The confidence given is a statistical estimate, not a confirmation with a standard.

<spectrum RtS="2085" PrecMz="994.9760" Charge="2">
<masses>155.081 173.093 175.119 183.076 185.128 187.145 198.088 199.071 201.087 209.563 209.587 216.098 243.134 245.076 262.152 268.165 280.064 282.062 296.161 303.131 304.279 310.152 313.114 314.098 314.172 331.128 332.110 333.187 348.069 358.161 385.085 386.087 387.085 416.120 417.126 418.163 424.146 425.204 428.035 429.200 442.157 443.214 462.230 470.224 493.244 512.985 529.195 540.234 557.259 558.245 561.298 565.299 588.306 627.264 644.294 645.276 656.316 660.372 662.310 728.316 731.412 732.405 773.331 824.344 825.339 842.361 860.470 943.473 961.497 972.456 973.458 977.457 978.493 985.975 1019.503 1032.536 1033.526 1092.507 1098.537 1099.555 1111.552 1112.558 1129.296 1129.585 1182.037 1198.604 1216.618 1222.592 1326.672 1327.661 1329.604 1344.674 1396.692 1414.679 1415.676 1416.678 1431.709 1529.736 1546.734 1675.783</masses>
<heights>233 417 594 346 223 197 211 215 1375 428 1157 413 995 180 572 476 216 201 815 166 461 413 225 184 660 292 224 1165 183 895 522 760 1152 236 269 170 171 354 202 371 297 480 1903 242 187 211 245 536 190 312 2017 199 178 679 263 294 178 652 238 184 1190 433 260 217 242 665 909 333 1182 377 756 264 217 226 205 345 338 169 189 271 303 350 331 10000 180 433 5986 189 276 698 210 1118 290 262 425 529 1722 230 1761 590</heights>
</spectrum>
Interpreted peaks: 175.119 y1 +R | 262.152 y2 +S | 333.187 y3 +A | 462.230 y4 +E | 561.298 y5 +V | 660.372 y6 +V | 731.412 y7 +A | 961.497 y9 +TE | 1032.536 y10 +A | 1129.585 y11 +P | 565.299 y11^2 | 1216.618 y12 +S | 1344.674 y13 +Q | 1431.709 y14 +S | 1546.734 y15 +D | 1675.783 y16 +E | 201.087 b2 +EA | 314.172 b3 +L | 443.214 b4 +E | 558.245 b5 +D | 645.276 b6 +S | 773.331 b7 +Q | 943.473 y9-18 | 1112.558 y11-17 | 1198.604 y12-18 | 1326.672 y13-18 | 1327.661 y13-17 | 1414.679 y14-17 | 183.076 b2-18 | 296.161 b3-18 | 425.204 b4-18 | 540.234 b5-18 | 627.264 b6-18 | 842.361 b8-18 | 173.093 a2 | 985.975 parent-18^2 | 185.128 internal AL | 198.088 internal SQ-18 | 216.098 internal SQ | 243.134 internal LE | 245.076 internal ED | 303.131 internal SQS | 313.114 internal DSQ-18 | 314.098 internal EDS-18 | 331.128 internal DSQ | 332.110 internal EDS | 358.161 internal LED | 429.200 internal ALED | 470.224 internal PATEA | 1415.676 y14-17 iso1 | 1416.678 y14-17 iso2
Interpretation: EALEDSQSPATEAVVEASR
How sure: 0.99
Elemental formula: C81H133N23O35
Bonds covered: 16 of 18
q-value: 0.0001
Taxon: Toxoplasma gondii
Order not fixed by the main ion series: E1-A2, T11-E12

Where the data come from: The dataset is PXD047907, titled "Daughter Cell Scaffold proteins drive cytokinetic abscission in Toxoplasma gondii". Sample: Toxoplasma gondii GT1. The study characterises Daughter Cell Scaffold proteins (DCS1, DCS2, PP2A-B2/DCS3) needed for cytokinetic abscission in Toxoplasma gondii tachyzoites. HA-tagged auxin-degradable strains and the parental Tir1 strain were used in anti-HA co-immunoprecipitations, with input and bound fractions analysed by mass spectrometry to find interacting partners. Enzymatic digestion was performed using trypsin. Analysis was carried out on Q Exactive.